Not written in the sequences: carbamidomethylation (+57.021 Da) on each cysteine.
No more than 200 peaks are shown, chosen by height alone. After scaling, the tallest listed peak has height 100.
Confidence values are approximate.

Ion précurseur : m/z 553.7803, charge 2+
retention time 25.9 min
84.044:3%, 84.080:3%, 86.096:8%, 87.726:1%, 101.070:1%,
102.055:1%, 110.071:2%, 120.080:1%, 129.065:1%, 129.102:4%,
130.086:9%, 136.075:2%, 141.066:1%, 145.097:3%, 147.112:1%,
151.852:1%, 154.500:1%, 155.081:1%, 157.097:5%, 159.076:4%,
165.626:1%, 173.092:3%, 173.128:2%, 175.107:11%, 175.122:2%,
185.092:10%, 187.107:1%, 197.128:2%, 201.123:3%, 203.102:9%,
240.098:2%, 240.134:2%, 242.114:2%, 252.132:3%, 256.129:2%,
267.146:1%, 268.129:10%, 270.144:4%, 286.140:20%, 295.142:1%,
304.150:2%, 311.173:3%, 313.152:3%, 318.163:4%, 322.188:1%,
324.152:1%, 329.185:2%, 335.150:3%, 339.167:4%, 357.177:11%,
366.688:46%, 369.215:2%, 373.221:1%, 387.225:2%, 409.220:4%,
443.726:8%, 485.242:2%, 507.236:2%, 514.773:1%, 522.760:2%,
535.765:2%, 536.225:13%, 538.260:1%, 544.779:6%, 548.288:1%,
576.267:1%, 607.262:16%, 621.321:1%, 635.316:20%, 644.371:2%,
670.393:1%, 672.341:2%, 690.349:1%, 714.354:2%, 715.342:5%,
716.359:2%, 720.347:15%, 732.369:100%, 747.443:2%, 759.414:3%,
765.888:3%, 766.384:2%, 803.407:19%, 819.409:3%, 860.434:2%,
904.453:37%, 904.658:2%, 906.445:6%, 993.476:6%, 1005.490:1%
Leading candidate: TTTAPPESFR 99%
PTMs: none
Formula: C48H75N13O17
Calculated mass: 1105.5404 Da
Precursor error: +5.1 ppm
Explained intensity: 64%
Cleavages seen: 7 of 9
Precursor neutral mass: 1105.546 Da
Fragment ions:
322.19 y2
409.22 y3
538.26 y4
635.32 y5
318.16 y5++
732.37 y6
366.69 y6++
803.41 y7
904.45 y8
203.10 b2
304.15 b3
714.35 y6-H2O
715.34 y6-NH3
443.73 y8-H2O++
185.09 b2-H2O
286.14 b3-H2O
357.18 b4-H2O
175.11 a2
544.78 p-H2O++
145.10 TA-CO internal
155.08 TA-H2O internal
173.09 TA internal
252.13 TAP-H2O internal
270.14 TAP internal
84.04 E-H2O immonium
102.06 E immonium
120.08 F immonium

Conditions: The sample was taken from Toxoplasma gondii ME49. Sample details: strain: ME49; extract: in-gel tryptic digest. Enzymatic digestion was performed using trypsin. Source instrument: Orbitrap Eclipse.